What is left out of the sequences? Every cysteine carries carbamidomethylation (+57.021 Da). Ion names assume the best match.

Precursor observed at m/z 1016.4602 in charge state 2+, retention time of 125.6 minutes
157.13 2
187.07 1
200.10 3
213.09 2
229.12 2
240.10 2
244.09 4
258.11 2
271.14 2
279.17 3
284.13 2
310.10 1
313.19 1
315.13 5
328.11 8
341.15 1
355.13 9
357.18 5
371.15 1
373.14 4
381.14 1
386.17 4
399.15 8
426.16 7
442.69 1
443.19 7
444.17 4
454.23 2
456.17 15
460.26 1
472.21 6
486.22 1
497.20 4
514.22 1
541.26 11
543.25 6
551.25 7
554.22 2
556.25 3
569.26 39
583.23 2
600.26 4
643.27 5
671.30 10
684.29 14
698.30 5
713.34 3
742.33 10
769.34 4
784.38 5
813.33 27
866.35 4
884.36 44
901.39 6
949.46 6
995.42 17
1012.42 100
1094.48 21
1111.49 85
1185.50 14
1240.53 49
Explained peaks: 279.17 [y2]; 213.09 [b2]; 328.11 [b3]; 399.15 [b4]; 456.17 [b5]; 569.26 [b6]; 684.29 [b7]; 813.33 [b8]; 884.36 [b9]; 1012.42 [b10]; 1111.49 [b11]; 1240.53 [b12]; 460.26 [y4-H2O]; 310.10 [b3-H2O]; 381.14 [b4-H2O]; 551.25 [b6-H2O]; 866.35 [b9-H2O]; 371.15 [a4]; 541.26 [a6]; 187.07 [int(DA)]; 200.10 [int(AQ)]; 229.12 [int(ID)]; 240.10 [int(EQ-H2O)]; 244.09 [int(QD)]; 258.11 [int(EQ)]; 271.14 [int(AQA)]; 284.13 [int(PDA)]; 313.19 [int(QAL)]; 315.13 [int(QDA)]; 341.15 [int(PDAG)]; 355.13 [int(EQD-H2O)]; 357.18 [int(QVE)]; 373.14 [int(EQD)]; 386.17 [int(DAQA)]; 443.19 [int(QDAQ)]; 444.17 [int(DEAQ)]; 454.23 [int(PDAGI)]; 472.21 [int(VEQD)]
Proposed peptides:
* DPDAGIDEAQVEQDAQALF | 0.99
Error: -0.5 ppm
Explained intensity: 78%
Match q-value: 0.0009
Taxon: Homo sapiens
Order not fixed by the main ion series: D1-P2, Q13-A17, L18-F19

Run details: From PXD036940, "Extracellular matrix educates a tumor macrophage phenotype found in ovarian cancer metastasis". The specimen is from Homo sapiens. Sample conditions: clinical group: ovarian cancer metastasis; extract: ECM enrichment, urea solubilization, trypsin digest. The protease used was trypsin. MS instrument: Q Exactive.